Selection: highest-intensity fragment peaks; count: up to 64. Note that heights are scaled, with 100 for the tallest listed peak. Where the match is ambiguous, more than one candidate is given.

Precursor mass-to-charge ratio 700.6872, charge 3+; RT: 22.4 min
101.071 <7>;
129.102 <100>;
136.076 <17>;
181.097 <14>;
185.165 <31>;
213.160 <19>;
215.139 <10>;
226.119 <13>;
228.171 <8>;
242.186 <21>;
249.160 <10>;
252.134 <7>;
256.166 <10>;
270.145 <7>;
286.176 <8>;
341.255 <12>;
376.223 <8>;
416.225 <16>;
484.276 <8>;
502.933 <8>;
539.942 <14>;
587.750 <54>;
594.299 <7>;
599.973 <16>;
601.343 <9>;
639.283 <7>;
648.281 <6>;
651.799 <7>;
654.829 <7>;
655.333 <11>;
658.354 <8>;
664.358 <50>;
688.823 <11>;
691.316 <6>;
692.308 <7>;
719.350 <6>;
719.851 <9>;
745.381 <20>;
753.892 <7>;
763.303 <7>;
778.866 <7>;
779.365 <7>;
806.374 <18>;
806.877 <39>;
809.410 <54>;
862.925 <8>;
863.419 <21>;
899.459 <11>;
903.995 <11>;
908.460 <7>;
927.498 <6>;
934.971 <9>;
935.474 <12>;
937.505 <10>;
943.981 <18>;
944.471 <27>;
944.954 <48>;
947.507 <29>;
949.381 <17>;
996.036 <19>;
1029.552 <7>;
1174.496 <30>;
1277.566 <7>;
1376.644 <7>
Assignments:
mz,ion
416.225,y4
601.343,y6
654.829,y12++
719.350,y13++
806.374,y14++
862.925,y15++
213.160,b2
376.223,b3
778.866,b13++
185.165,a2
136.076,immonium Y
719.851,y13++ isotope
779.365,b13++ isotope
Possible identities:
#1 VIYLC[+71.0371]EYATDEKGKPSGR [0.40]

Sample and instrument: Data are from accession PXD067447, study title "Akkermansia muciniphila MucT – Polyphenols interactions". The sample originates from Akkermansia muciniphila ATCC BAA-835. Experimental condition: strain: MucT (ATCC BAA-835); material: cells; medium: basal medium; treatment: vehicle control; time: 12 h. Enzymatic digestion was performed using trypsin. Note that the data were acquired on Orbitrap Exploris 480 with HCD fragmentation.